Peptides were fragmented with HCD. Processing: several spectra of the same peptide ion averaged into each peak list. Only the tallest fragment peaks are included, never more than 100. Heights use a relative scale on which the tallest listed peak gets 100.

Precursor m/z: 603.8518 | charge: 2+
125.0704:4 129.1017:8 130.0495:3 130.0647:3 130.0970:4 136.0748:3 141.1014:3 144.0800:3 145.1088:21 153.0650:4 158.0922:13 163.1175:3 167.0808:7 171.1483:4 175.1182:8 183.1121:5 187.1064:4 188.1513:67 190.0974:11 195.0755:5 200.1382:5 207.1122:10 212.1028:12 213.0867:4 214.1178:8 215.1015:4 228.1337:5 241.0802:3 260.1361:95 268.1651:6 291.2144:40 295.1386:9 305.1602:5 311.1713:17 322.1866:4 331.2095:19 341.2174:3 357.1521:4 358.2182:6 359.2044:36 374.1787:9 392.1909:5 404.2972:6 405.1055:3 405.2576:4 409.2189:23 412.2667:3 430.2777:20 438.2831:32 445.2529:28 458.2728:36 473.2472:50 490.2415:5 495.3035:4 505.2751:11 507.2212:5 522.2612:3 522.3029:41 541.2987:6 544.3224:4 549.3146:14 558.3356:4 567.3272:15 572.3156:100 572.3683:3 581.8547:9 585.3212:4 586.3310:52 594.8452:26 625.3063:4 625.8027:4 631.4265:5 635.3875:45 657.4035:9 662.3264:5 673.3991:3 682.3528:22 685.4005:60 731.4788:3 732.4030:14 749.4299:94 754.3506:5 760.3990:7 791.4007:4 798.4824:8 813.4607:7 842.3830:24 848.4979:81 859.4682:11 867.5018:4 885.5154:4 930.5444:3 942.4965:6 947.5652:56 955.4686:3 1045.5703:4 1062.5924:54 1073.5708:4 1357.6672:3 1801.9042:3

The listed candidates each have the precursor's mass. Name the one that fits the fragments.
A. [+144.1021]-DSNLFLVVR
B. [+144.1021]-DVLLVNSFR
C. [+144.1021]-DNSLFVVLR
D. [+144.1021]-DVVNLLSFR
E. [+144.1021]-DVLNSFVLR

Choice D ([+144.1021]-DVVNLLSFR). Matching b and y ions: 3 for A, 9 for B, 4 for C, 15 for D and 6 for E.

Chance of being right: 99%
Ions assigned: y1 at 175.1182 | y2 at 322.1866 | y3 at 409.2189 | y4 at 522.3029 | y5 at 635.3875 | y6 at 749.4299 | y7 at 848.4979 | y8 at 947.5652 | b1 at 260.1361 | b2 at 359.2044 | b3 at 458.2728 | b4 at 572.3156 | b5 at 685.4005 | b6 at 798.4824 | b7 at 885.5154 | y1-NH3 at 158.0922 | y2-NH3 at 305.1602 | y3-NH3 at 392.1909 | y4-NH3 at 505.2751 | y6-NH3 at 732.4030 | y8-NH3 at 930.5444 | b7-H2O at 867.5018 | a2 at 331.2095 | a3 at 430.2777 | a4 at 544.3224 | a5 at 657.4035 | p-H2O++ at 594.8452 | int. NL-CO at 200.1382 | int. VN at 214.1178 | int. NL at 228.1337 | int. NLL at 341.2174 | cleaved tag at 145.1088